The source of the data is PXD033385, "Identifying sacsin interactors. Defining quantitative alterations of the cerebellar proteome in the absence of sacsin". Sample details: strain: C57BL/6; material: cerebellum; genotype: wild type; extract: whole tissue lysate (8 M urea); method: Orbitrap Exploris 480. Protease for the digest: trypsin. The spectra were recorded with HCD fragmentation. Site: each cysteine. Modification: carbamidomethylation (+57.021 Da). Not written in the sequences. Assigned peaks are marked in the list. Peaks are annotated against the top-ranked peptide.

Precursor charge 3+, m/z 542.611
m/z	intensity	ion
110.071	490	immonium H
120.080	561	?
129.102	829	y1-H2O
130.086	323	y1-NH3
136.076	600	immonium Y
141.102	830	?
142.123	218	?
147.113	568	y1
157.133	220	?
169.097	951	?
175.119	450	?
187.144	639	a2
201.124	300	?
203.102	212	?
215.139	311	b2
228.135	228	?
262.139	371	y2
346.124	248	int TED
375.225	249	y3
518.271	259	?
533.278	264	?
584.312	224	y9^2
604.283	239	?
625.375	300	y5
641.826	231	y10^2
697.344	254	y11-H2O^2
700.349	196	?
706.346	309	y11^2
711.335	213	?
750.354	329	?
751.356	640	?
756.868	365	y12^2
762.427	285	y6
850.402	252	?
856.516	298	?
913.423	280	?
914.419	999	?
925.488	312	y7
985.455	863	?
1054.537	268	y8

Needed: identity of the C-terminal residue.
Lysine (K)

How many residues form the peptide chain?
A total of 13 residues.

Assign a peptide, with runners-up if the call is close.
LTEDLEYHHLLDK
Chance of being right: 99%

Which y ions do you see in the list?
y1, y2, y3, y5, y6, y7, y8, y9, y10, y11 and y12.

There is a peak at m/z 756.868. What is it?
m/z 756.868 is identified as y12^2, representing the last 12 residues (TEDLEYHHLLDK), charge 2+.